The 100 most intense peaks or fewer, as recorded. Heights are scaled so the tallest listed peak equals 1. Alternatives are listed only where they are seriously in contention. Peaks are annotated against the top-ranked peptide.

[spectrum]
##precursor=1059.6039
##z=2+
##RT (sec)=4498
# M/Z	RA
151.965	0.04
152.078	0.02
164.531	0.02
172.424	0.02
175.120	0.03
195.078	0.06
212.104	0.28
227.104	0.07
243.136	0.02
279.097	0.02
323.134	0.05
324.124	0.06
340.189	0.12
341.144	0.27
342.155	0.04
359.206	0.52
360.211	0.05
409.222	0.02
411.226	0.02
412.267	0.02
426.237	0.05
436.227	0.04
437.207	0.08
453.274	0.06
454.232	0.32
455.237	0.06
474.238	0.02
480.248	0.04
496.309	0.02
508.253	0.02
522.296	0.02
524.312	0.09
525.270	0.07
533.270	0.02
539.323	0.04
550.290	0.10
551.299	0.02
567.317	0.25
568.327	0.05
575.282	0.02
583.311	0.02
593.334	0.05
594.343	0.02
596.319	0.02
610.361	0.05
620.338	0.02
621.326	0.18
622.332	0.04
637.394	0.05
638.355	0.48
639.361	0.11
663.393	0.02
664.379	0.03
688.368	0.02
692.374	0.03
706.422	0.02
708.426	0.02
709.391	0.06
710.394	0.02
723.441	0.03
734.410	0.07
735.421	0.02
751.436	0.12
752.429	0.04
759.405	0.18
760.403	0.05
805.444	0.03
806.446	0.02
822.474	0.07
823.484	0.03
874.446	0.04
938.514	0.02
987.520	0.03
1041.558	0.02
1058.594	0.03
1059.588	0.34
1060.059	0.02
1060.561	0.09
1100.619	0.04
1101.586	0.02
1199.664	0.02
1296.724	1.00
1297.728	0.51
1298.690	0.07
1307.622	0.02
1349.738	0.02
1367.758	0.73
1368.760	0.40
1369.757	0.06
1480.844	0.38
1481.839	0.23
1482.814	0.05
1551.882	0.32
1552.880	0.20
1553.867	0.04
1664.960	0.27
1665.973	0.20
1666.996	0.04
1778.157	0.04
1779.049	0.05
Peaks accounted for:
  175.120 y1
  359.206 y3
  474.238 y4
  575.282 y5
  688.368 y6
  759.405 y7
  987.520 y9
  1199.664 y11
  1296.724 y12
  1367.758 y13
  1480.844 y14
  1551.882 y15
  1664.960 y16
  212.104 b2
  341.144 b3
  454.232 b4
  567.317 b5
  638.355 b6
  751.436 b7
  822.474 b8
  1349.738 y13-H2O
  195.078 b2-NH3
  323.134 b3-H2O
  324.124 b3-NH3
  437.207 b4-NH3
  550.290 b5-NH3
  620.338 b6-H2O
  621.326 b6-NH3
  734.410 b7-NH3
  805.444 b8-NH3
  426.237 a4
  539.323 a5
  610.361 a6
  723.441 a7
  227.104 internal PE
  243.136 internal EI
  340.189 internal PEI
  453.274 internal PEIL
  524.312 internal PEILA
  637.394 internal PEILAI
  360.211 y3+i
  455.237 b4+i
  622.332 b6-NH3+i
  639.361 b6+i
  760.403 y7+i
  806.446 b8-NH3+i
  823.484 b8+i
  1297.728 y12+i
  1368.760 y13+i
  1369.757 y13+2i
  1481.839 y14+i
  1552.880 y15+i
  1665.973 y16+i
Candidate peptides:
1. NPEILAIAPVLLDALTDPSR: 99%
Modifications: none; Chemical formula: C95H160N24O30; Bonds covered: 15 of 19; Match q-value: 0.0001; Protein match: Stalled ribosome sensor GCN1 (GCN1, Q92616); Residues: 1571-1590; Stretches of unproven order: N1-P2, V10-L11, L12-D13, P18-S19

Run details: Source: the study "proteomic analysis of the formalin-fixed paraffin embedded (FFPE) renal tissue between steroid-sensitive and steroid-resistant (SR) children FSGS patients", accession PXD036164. The specimen is from Homo sapiens. The proteins underwent trypsin digestion. Setup: Q Exactive HF, HCD.